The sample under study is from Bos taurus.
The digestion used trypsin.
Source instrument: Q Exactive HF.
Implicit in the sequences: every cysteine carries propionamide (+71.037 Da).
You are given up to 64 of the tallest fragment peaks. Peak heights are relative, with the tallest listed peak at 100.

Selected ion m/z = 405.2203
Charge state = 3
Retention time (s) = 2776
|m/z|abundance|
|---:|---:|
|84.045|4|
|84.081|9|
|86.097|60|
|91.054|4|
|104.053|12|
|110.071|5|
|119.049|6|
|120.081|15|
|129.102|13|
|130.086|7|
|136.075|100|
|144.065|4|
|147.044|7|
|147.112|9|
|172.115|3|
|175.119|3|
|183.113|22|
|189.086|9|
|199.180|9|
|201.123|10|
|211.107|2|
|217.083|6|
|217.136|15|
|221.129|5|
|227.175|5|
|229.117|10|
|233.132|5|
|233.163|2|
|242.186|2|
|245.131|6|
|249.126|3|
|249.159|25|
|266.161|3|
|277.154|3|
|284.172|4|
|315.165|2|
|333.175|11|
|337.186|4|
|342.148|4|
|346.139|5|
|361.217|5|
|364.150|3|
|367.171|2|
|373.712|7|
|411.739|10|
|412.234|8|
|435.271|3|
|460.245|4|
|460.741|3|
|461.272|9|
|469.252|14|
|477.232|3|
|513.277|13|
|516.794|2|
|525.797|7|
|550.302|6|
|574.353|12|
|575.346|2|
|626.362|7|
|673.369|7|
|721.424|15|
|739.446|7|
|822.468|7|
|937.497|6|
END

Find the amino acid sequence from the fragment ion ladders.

The precursor ion (m/z 405.2203, charge 3+) has a neutral mass of 1212.639 Da.

y ions, from the C-terminus, starting at water plus a proton (19.018):
y1 147.112: +128.094 = K
y(n) 333.175: +186.063 = a gap, perhaps W, or A + D, or E + G
y(n) 461.272: +128.097 = K
y(n) 574.353: +113.081 = L/I
y(n) 721.424: +147.071 = F
y(n) 822.468: +101.044 = T
y(n) 937.497: +115.029 = D
The whole peptide (MH+) lies 276.15 above the last y ion, matching a gap, perhaps L/I + Y

That gives <gap 276.15>DTFLK<gap 186.063>K; these steps do not settle the rest. L stands for leucine or isoleucine, which have the same mass.

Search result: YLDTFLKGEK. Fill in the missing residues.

276.15 Da is YL, whose residues add up to 276.147.
186.063 Da is GE, whose residues add up to 186.064.
Peptide mass: 1212.639 Da (calculated).

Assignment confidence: 99%
Ion assignments: 147.112 [y1], 333.175 [y3], 461.272 [y4], 574.353 [y5], 721.424 [y6], 361.217 [y6²⁺], 822.468 [y7], 411.739 [y7²⁺], 937.497 [y8], 469.252 [y8²⁺], 525.797 [y9²⁺], 277.154 [b2], 129.102 [y1-H2O], 130.086 [y1-NH3], 315.165 [y3-H2O], 460.245 [y8-H2O²⁺], 516.794 [y9-H2O²⁺], 460.741 [b8-H2O²⁺], 249.159 [a2], 189.086 [internal-DT-CO], 201.123 [internal-LD-CO], 217.083 [internal-DT], 229.117 [internal-LD], 242.186 [internal-LK], 346.139 [internal-DTF-H2O], 364.150 [internal-DTF], 477.232 [internal-LDTF], 84.045 [Imm-E-H2O], 84.081 [Imm-K-NH3], 86.097 [Imm-L/I], 120.081 [Imm-F], 136.075 [Imm-Y]